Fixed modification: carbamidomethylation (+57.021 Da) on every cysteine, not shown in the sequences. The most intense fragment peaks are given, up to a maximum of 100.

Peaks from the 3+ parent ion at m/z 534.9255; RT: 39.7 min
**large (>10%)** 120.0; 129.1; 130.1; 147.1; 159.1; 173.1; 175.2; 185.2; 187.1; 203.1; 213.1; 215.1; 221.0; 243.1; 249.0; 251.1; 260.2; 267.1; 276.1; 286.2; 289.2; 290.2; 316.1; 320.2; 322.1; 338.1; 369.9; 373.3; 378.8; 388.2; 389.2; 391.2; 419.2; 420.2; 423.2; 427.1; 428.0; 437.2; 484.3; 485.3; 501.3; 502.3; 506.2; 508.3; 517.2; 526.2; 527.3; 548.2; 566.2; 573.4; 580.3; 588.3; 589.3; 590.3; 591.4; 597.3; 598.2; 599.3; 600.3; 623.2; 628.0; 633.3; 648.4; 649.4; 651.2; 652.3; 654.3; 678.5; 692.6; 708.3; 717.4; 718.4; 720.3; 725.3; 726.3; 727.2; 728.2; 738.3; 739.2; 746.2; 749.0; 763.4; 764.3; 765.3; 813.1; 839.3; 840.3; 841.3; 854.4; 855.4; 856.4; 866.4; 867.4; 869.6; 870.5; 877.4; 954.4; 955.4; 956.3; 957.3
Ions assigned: F immonium (120.0); y1-H2O (129.1); y1 (147.1); y3²⁺ (159.1); y2 (260.2); b2 (276.1); b4 (526.2); b4 M+1 (527.3); b10²⁺ (600.3); y13²⁺ (738.3); b7 (854.4)
Top candidate: QFSYIQSGCQSGIK (prob. 65%)
Observed mass: 1601.755 Da

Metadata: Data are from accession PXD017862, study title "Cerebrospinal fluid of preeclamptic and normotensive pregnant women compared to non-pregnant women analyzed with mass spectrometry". Species sampled: Homo sapiens. Sample details: material: cerebrospinal fluid. Protein cleavage by trypsin. The mass spectrometer used was Orbitrap Fusion Lumos, with HCD as the fragmentation method. The fragment scans are low resolution (about ±0.5 m/z).